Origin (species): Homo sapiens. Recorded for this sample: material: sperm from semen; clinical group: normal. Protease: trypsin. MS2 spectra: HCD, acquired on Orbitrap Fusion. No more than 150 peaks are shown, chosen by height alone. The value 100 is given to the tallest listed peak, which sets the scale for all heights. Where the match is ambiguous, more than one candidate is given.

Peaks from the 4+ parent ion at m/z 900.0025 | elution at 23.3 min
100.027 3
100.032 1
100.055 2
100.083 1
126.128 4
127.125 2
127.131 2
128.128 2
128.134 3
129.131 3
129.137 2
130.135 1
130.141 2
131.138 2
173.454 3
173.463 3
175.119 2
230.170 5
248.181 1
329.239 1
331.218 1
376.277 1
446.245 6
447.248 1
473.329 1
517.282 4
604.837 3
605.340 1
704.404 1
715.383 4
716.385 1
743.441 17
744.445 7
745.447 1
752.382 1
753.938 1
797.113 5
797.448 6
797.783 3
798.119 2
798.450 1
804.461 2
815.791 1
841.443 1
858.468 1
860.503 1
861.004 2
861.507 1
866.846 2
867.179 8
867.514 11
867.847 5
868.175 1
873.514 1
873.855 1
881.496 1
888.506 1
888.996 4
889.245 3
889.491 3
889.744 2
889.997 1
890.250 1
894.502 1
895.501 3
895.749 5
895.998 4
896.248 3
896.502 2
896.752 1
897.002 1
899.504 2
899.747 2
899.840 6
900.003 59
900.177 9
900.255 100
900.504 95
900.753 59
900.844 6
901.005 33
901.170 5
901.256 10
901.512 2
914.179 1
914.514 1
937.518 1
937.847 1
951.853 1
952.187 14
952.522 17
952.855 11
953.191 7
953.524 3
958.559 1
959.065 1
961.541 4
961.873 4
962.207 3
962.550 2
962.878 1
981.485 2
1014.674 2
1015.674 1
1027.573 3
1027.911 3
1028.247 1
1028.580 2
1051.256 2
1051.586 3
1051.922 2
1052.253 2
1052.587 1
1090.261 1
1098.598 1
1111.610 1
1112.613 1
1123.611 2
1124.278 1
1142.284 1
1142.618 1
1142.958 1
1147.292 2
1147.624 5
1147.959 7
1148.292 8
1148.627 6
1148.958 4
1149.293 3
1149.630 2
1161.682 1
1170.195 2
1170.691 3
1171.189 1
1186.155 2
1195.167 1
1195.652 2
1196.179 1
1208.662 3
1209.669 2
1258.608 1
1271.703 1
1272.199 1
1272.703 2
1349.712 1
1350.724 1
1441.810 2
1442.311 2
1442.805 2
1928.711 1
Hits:
  [TMT6plex]-TDAPTPGSNSTPGLRPVPGK[TMT6plex]PPGVDPLASSLR [0.90]
Molecular formula: C152[13C]8H264N42[15N]2O49 | Theoretical neutral mass: 3595.9728 Da | Matched intensity: 71% | Bond coverage: 12 of 31 | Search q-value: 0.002 | Organism: Homo sapiens | Measured neutral mass: 3595.981 Da
Marked peaks:
* 126.128 = reporter ion
* 127.125 = reporter ion
* 127.131 = reporter ion
* 128.128 = reporter ion
* 128.134 = reporter ion
* 129.131 = reporter ion
* 129.137 = reporter ion
* 130.135 = reporter ion
* 130.141 = reporter ion
* 131.138 = reporter ion
* 175.119 = y1
* 230.170 = whole tag
* 331.218 = b1
* 446.245 = b2
* 447.248 = b2 isotope
* 517.282 = b3
* 604.837 = y12²⁺
* 605.340 = y12²⁺ isotope
* 715.383 = b5
* 716.385 = b5 isotope
* 743.441 = y7
* 744.445 = y7 isotope
* 745.447 = y7 2nd isotope
* 797.113 = b20³⁺
* 797.448 = b20³⁺ isotope
* 797.783 = b20³⁺ 2nd isotope
* 798.119 = b20³⁺ 3rd isotope
* 841.443 = b15²⁺
* 858.468 = y8
* 860.503 = y15²⁺
* 861.004 = y15²⁺ isotope
* 861.507 = y15²⁺ 2nd isotope
* 895.501 = precursor-H2O⁴⁺
* 895.749 = precursor-NH3⁴⁺
* 895.998 = precursor-NH3⁴⁺ isotope
* 896.248 = precursor-NH3⁴⁺ 2nd isotope
* 896.502 = precursor-NH3⁴⁺ 3rd isotope
* 900.003 = precursor⁴⁺
* 900.255 = precursor⁴⁺ isotope
* 900.504 = precursor⁴⁺ 2nd isotope
* 900.753 = precursor⁴⁺ 3rd isotope
* 952.187 = b25³⁺
* 952.522 = b25³⁺ isotope
* 952.855 = b25³⁺ 2nd isotope
* 953.191 = b25³⁺ 3rd isotope
* 958.559 = y17²⁺
* 959.065 = y17²⁺ isotope
* 961.541 = y27³⁺
* 961.873 = y27³⁺ isotope
* 962.207 = y27³⁺ 2nd isotope
* 962.550 = y27³⁺ 3rd isotope
* 1027.573 = y29³⁺
* 1027.911 = y29³⁺ isotope
* 1028.247 = y29³⁺ 2nd isotope
* 1028.580 = y29³⁺ 3rd isotope
* 1051.256 = y30³⁺
* 1051.586 = y30³⁺ isotope
* 1051.922 = y30³⁺ 2nd isotope
* 1052.253 = y30³⁺ 3rd isotope
* 1111.610 = y11
* 1112.613 = y11 isotope
* 1161.682 = y21-NH3²⁺
* 1170.195 = y21²⁺
* 1170.691 = y21²⁺ isotope
* 1171.189 = y21²⁺ 2nd isotope
* 1186.155 = b20-H2O²⁺
* 1195.167 = b20²⁺
* 1208.662 = y12
* 1209.669 = y12 isotope
* 1258.608 = b11
* 1441.810 = y27²⁺
* 1442.311 = y27²⁺ isotope
* 1442.805 = y27²⁺ 2nd isotope